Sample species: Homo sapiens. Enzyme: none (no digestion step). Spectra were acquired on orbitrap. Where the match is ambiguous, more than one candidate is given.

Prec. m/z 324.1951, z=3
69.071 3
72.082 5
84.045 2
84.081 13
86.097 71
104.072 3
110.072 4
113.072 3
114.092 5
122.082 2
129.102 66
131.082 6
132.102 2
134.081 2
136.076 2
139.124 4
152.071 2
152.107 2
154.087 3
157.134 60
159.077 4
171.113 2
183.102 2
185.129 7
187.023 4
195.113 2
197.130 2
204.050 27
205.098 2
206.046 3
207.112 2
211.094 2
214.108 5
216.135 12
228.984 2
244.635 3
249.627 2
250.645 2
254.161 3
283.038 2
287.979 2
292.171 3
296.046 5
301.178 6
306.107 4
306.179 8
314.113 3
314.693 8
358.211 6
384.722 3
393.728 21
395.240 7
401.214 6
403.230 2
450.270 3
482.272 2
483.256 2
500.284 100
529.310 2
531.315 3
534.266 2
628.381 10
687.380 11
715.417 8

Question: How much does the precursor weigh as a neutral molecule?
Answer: First m/z − 1.00728, then × 3: 969.563 Da.

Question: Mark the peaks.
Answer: y3 +REV at 403.23; y4 +P at 500.28; y4++ at 250.65; y5 +K at 628.38; y5++ at 314.69; y6 +S at 715.42; y6++ at 358.21; y7++ +A at 393.73; y8++ +I at 450.27; b2 +AI at 185.13; y4-H2O at 482.27; y4-NH3 at 483.26; y5-NH3++ at 306.18; y7-H2O++ at 384.72; a2 at 157.13; internal AS-CO at 131.08; internal AS at 159.08; internal SK at 216.14; internal PR at 254.16; Imm-V at 72.08; Imm-E-H2O at 84.05; Imm-K-NH3 at 84.08; Imm-L/I at 86.10

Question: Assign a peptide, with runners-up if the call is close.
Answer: {"AIASKPREV": "99%"}

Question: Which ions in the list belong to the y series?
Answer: y3, y4, y5, y6, y7 and y8.

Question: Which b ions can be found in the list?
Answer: b2.